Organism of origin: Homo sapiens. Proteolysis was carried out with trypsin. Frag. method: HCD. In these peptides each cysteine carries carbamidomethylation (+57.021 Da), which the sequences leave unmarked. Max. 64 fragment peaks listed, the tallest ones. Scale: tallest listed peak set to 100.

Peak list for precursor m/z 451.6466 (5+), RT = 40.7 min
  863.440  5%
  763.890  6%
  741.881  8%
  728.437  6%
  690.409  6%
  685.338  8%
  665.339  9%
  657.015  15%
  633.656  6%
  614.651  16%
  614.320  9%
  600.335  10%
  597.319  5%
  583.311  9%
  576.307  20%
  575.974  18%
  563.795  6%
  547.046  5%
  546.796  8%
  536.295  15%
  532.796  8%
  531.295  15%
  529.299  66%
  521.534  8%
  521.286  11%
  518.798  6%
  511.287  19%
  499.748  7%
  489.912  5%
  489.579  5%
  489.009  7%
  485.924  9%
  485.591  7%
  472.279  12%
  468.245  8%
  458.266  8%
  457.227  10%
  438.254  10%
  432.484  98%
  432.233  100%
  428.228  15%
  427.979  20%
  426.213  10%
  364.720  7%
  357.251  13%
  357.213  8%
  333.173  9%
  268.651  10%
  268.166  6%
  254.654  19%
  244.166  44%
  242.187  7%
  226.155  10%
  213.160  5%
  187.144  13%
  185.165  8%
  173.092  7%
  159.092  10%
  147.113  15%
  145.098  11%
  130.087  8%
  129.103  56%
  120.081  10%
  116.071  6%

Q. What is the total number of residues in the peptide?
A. Peptide length = 18 residues.

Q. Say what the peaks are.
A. 529.299 is b5, 129.103 is y1-18, 244.166 is y2, 576.307 is y13^3 M+1, 511.287 is b5-18, 575.974 is y13^3, 614.651 is y14^3 M+1, 536.295 is int. IREH, 531.295 is y8^2, 147.113 is y1, 657.015 is y15^3, 357.251 is y3, 472.279 is y4, 145.098 is a2, 438.254 is y7^2, 120.081 is immonium F, 159.092 is immonium W, 226.155 is y2-18, 600.335 is y5, 614.320 is y14^3, 583.311 is y5-17, 532.796 is b9^2, 357.213 is int. IKD, 130.087 is y1-17, 173.092 is b2, 364.720 is y6^2, 728.437 is y6, 268.166 is b3-18, 763.890 is b12^2, 597.319 is b10^2

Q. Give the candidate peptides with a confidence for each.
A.
1) ATIKDIREHEWFKQDLPK [99%]

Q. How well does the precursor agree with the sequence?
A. Taking 451.6454 as the calculated m/z, the error equals +2.7 ppm.

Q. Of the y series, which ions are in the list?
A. y1, y2, y3, y4, y5, y6, y7, y8, y13, y14 and y15.

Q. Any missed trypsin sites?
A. Total missed: 3 (after K4, R7 and K13).